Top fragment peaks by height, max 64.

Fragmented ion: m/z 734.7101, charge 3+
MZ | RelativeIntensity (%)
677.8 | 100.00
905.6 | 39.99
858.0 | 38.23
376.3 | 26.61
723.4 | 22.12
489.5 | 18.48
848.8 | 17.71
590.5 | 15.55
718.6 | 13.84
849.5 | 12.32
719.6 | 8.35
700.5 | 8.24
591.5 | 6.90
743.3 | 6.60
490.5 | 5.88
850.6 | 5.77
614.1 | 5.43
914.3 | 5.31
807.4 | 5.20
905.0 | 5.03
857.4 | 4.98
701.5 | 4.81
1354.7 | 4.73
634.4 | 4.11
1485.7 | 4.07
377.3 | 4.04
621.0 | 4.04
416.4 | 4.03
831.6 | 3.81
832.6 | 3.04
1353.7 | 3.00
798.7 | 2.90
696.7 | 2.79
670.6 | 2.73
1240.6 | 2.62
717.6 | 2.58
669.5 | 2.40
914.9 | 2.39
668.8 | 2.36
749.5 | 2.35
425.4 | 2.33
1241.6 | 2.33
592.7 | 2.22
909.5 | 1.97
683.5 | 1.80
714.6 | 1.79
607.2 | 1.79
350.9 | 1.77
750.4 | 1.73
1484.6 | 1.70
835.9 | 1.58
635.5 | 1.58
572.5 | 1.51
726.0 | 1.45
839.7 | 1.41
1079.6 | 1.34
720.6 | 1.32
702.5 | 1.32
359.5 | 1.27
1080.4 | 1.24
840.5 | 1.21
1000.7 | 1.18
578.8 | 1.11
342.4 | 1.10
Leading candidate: (tmt)-QYLDC(cam)C(cam)GNLMQTLK(tmt), probability 0.99
Modifications: a TMT 6/10/11-plex tag on the N-terminus, carbamidomethylation on C5, carbamidomethylation on C6 and a TMT 6/10/11-plex tag on K14
Formula: C88[13C]8H158N22[15N]2O28S3
Mass error: +1.6 ppm
Matched intensity: 60%
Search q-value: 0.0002
Protein: Gamma-tubulin complex component 5 (TUBGCP5, Q96RT8)
Observed mass: 2201.108 Da
Peak assignments: 376.3 -> y1; 489.5 -> y2; 590.5 -> y3; 718.6 -> y4; 849.5 -> y5; 425.4 -> y5++; 634.4 -> b3; 749.5 -> b4; 909.5 -> b5; 1240.6 -> b8; 621.0 -> b8++; 1353.7 -> b9; 677.8 -> b9++; 857.4 -> b12++; 700.5 -> y4-H2O; 831.6 -> y5-H2O; 848.8 -> b12-H2O++; 905.0 -> b13-H2O++; 377.3 -> y1 iso1; 490.5 -> y2 iso1; 591.5 -> y3 iso1; 635.5 -> b3 iso1; 719.6 -> y4 iso1; 850.6 -> y5 iso1; 1241.6 -> b8 iso1

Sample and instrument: Sampled organism(s): Homo sapiens. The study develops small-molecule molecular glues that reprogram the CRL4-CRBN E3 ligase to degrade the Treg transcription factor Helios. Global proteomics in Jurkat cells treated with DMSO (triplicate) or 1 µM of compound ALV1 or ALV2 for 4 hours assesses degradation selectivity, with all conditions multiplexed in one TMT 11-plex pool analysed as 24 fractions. The sample: run type: fraction series; strain: Jurkat; material: cells; health: T-cell acute lymphoblastic leukemia cell line; time: 4 hours; tmt channels: vehicle (DMSO) x3, ALV1 1 µM, ALV2 1 µM; fraction: 23. Protease for the digest: trypsin. Acquired on Orbitrap Fusion Lumos with CID. Fragment m/z values are accurate only to about 0.5.